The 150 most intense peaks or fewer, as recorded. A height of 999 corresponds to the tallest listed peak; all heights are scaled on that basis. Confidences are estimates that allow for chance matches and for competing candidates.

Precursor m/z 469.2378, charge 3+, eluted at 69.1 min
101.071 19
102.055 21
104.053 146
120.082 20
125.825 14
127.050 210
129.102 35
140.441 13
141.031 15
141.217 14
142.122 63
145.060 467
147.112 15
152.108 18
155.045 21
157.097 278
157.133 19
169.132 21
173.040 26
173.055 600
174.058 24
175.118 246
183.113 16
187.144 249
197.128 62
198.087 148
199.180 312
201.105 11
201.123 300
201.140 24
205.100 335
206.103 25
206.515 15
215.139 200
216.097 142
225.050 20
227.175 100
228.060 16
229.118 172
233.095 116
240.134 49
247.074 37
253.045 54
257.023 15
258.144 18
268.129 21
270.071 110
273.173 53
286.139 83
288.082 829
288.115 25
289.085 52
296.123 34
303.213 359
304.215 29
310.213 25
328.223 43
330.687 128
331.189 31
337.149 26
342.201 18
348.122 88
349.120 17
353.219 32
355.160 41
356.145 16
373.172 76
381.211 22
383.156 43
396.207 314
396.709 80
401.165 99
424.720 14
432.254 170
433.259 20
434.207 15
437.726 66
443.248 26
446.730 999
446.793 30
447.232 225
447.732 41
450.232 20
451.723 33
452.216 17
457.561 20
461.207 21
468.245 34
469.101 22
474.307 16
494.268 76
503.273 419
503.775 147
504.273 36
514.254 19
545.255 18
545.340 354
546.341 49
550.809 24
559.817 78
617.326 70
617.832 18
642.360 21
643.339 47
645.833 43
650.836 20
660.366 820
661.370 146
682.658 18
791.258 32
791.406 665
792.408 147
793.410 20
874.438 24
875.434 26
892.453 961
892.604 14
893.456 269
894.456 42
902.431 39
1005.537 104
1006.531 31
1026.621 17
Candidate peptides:
1. DGDLITMDIEKR | secure
Elemental formula: C58H100N16O22S; Backbone bonds with an ion: 11 of 11; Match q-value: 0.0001; Observed mass: 1404.692 Da; Order taken from the database: none
Peak identities: 102.055 -> Imm-E | 104.053 -> Imm-M | 145.060 -> a2 | 152.108 -> y2^2+ | 155.045 -> b2-H2O | 173.055 -> b2 | 174.058 -> b2 isotope | 175.118 -> y1 | 187.144 -> int IT-CO | 197.128 -> int IT-H2O | 199.180 -> int LI-CO | 201.123 -> int DL-CO | 205.100 -> int TM-CO | 206.103 -> int TM-CO isotope | 215.139 -> int IT | 227.175 -> int LI | 229.118 -> int DL | 233.095 -> int TM | 240.134 -> int EK-H2O | 247.074 -> int MD | 258.144 -> int EK | 270.071 -> b3-H2O | 273.173 -> y4^2+ | 286.139 -> int GDL | 288.082 -> b3 | 289.085 -> b3 isotope | 303.213 -> y2 | 304.215 -> y2 isotope | 310.213 -> int LIT-H2O | 328.223 -> int LIT | 330.687 -> y5^2+ | 331.189 -> y5^2+ isotope | 342.201 -> int DLI | 348.122 -> int TMD | 373.172 -> a4 | 383.156 -> b4-H2O | 396.207 -> y6^2+ | 396.709 -> y6^2+ isotope | 401.165 -> b4 | 432.254 -> y3 | 433.259 -> y3 isotope | 437.726 -> y7-H2O^2+ | 443.248 -> int DLIT | 446.730 -> y7^2+ | 447.232 -> y7^2+ isotope | 447.732 -> y7^2+ 2nd isotope | 461.207 -> int ITMD | 494.268 -> y8-H2O^2+ | 503.273 -> y8^2+ | 503.775 -> y8^2+ isotope | 504.273 -> y8^2+ 2nd isotope | 514.254 -> b5 | 545.340 -> y4 | 546.341 -> y4 isotope | 550.809 -> y9-H2O^2+ | 559.817 -> y9^2+ | 617.326 -> y10^2+ | 617.832 -> y10^2+ isotope | 642.360 -> y5-H2O | 643.339 -> y5-NH3 | 645.833 -> y11^2+ | 660.366 -> y5 | 661.370 -> y5 isotope | 791.406 -> y6 | 792.408 -> y6 isotope | 793.410 -> y6 2nd isotope | 874.438 -> y7-H2O | 875.434 -> y7-NH3 | 892.453 -> y7 | 893.456 -> y7 isotope | 894.456 -> y7 2nd isotope | 1005.537 -> y8

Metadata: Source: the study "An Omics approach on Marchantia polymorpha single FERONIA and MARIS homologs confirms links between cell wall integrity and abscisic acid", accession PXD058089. Sample: Marchantia polymorpha. Conditions of this sample: run type: fraction series; material: thallus with rhizoids; pooled conditions: Tak-1, Tak-2, Mpfer-1, Mpmri-1; extract: strong cation exchange fractionation; fraction: SCX fraction 5. The peptides result from digestion with trypsin. Instrument and fragmentation method: Q Exactive Plus, HCD.